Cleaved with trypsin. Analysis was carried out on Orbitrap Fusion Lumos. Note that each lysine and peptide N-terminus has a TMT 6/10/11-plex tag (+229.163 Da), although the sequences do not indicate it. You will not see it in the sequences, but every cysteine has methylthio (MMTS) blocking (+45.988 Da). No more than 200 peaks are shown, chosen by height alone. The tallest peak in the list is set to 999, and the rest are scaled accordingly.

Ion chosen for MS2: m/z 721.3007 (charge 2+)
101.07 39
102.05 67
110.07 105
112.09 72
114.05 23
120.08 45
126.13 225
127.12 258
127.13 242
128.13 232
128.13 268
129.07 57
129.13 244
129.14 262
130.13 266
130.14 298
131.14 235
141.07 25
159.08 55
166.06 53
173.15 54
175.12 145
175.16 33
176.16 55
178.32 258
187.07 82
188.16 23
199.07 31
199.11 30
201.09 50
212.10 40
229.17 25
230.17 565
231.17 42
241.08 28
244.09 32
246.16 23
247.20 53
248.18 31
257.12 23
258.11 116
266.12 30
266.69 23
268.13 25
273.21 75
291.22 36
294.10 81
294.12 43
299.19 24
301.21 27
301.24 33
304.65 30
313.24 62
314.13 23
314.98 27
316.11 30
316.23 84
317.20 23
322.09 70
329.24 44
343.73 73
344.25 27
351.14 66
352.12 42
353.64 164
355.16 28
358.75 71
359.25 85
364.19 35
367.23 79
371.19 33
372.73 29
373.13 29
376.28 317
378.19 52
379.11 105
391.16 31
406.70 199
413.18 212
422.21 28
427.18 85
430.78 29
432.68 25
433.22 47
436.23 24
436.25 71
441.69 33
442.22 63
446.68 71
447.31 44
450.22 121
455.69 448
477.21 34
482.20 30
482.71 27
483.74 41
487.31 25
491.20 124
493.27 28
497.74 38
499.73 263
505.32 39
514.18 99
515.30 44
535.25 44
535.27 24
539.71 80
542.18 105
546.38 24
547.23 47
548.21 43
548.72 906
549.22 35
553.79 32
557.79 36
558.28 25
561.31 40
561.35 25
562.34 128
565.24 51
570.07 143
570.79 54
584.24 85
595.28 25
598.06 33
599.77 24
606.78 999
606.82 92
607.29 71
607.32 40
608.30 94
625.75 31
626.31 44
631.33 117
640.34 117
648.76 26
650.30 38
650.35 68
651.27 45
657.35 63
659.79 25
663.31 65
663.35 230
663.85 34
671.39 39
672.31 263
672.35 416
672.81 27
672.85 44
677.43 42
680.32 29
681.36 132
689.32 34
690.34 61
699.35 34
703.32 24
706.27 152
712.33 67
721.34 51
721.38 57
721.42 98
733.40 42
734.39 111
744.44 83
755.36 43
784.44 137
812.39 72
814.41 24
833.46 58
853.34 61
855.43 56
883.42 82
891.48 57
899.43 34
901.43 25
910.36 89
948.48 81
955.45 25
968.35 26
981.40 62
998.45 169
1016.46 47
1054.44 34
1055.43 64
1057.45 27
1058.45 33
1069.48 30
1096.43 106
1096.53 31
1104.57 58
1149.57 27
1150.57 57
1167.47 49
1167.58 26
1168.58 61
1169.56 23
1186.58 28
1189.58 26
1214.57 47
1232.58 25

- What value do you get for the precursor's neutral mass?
  That works out to 1440.587 Da: (m/z − 1.00728) × 2.

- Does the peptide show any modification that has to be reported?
  Yes, namely phosphorylation on S2.

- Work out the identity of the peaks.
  {"367.23": "b1", "706.27": "b4", "853.34": "b5", "910.36": "b6", "455.69": "b6++", "981.40": "b7", "491.20": "b7++", "1096.43": "b8", "548.72": "b8++", "1167.47": "b9", "584.24": "b9++", "129.07": "y2-H2O", "257.12": "y3-H2O", "258.11": "y3-NH3", "436.25": "b2-H3PO4", "493.27": "b3-H3PO4", "608.30": "b4-H3PO4", "755.36": "b5-H3PO4", "812.39": "b6-H3PO4", "406.70": "b6-H3PO4++", "446.68": "b6-H2O++", "883.42": "b7-H3PO4", "442.22": "b7-H3PO4++", "482.20": "b7-H2O++", "998.45": "b8-H3PO4", "499.73": "b8-H3PO4++", "539.71": "b8-H2O++", "1069.48": "b9-H3PO4", "535.25": "b9-H3PO4++", "672.31": "prec-H3PO4++", "244.09": "internal GAD", "391.16": "internal DFGA", "101.07": "immonium Q", "110.07": "immonium H", "120.08": "immonium F", "230.17": "intact tag", "126.13": "reporter ion", "127.12": "reporter ion", "127.13": "reporter ion", "128.13": "reporter ion", "128.13": "reporter ion", "129.13": "reporter ion", "129.14": "reporter ion", "130.13": "reporter ion", "130.14": "reporter ion", "131.14": "reporter ion", "231.17": "intact tag isotope", "482.71": "b7-H2O++ isotope", "549.22": "b8++ isotope", "672.81": "prec-H3PO4++ isotope"}

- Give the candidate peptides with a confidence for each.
  HS[Phospho]GDFGADAQGA 99%

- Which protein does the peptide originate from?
  Myoglobin (Mb, P04247), residues 120 to 131.

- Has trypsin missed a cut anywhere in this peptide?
  No missed sites.